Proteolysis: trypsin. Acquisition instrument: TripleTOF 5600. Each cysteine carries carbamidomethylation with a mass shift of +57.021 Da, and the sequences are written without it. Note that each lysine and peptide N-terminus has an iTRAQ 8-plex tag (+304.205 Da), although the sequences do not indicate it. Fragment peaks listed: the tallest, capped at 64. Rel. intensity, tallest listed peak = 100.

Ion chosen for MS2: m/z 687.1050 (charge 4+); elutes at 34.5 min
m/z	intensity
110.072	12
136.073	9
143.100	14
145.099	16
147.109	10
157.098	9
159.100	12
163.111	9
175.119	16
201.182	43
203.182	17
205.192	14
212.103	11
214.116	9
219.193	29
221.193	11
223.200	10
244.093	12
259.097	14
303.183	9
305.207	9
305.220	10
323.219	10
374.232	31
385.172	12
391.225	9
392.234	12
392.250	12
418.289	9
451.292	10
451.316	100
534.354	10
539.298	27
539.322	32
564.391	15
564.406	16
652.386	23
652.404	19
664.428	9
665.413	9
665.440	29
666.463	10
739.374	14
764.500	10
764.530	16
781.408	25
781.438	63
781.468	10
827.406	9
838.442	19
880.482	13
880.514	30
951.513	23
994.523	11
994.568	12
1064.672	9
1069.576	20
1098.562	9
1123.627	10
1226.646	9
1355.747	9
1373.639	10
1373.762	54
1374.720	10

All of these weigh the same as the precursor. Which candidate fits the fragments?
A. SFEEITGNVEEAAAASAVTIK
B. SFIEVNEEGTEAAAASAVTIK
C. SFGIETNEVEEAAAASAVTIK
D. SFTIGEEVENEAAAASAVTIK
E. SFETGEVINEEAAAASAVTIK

B, peptide SFIEVNEEGTEAAAASAVTIK. Counting the matched b and y ions gives 8 for A, 13 for B, 9 for C, 8 for D and 8 for E.

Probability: 99%
Fragment matches: 305.220 is whole tag, 392.250 is b1+, 418.289 is y5++, 451.316 is y1+, 539.322 is b2+, 564.406 is y2+, 652.404 is b3+, 665.440 is y3+, 764.530 is y4+, 781.438 is b4+, 880.514 is b5+, 994.568 is b6+, 1064.672 is y8+, 1123.627 is b7+